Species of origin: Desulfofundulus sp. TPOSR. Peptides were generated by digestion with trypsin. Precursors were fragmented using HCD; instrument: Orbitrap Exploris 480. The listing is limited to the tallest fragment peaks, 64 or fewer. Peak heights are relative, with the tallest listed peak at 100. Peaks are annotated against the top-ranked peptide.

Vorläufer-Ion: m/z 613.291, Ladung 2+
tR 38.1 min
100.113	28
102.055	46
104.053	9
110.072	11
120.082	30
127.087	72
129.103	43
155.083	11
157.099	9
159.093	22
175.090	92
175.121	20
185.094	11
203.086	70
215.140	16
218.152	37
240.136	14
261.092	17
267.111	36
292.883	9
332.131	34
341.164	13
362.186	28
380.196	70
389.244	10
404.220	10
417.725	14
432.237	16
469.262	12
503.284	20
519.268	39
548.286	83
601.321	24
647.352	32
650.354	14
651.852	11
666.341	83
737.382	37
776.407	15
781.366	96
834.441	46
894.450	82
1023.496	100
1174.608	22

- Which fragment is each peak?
  175.121: y1 +R; 432.237: y3 +WA; 519.268: y4 +S; 666.341: y5 +F; 781.366: y6 +D; 894.450: y7 +L; 1023.496: y8 +E; 203.086: b2 +AM; 332.131: b3 +E; 175.090: a2; 261.092: ME internal; 102.055: immonium E; 104.053: immonium M; 120.082: immonium F; 159.093: immonium W

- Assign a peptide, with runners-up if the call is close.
  AMELDFSWAR [0.99]
Probably co-isolated: HEIPAVEELEKGPWPSFVADAK, charge 4, m/z 613.07; its peaks: 218.152: y2; 267.111: b2; 380.196: b3; 503.284: y5; 548.286: b5; 647.352: b6; 650.354: y6; 737.382: y7; 834.441: y8